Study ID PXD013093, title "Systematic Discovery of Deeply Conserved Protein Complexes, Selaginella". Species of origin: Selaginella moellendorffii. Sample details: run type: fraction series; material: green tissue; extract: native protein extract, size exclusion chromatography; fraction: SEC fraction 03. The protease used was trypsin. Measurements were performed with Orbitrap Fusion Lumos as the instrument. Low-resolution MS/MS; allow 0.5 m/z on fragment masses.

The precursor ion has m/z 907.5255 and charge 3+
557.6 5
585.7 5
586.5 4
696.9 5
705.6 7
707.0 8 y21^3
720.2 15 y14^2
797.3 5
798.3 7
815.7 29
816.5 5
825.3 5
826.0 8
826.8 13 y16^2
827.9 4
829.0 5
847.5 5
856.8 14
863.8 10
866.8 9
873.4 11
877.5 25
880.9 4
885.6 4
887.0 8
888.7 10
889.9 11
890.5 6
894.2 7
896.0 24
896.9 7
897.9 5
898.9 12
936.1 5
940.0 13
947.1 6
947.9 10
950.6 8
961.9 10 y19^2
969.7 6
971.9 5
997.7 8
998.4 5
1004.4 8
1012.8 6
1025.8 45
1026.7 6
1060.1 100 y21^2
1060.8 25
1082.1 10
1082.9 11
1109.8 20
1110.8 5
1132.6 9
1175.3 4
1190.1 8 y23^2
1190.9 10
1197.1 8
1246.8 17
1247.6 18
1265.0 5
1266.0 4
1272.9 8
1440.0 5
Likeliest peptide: QTIFLPVVGLVDPTTLKPGDLVGVNK
Confidence: probable, 90%
Modifications: none
Molecular formula: C126H210N30O36
Calculated monoisotopic mass: 2719.5524 Da
Mass error: +0.8 ppm
Matched intensity: 22%
Bonds covered: 5 of 25
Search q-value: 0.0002
Taxon: Selaginella moellendorffii
Neutral mass: 2719.555 Da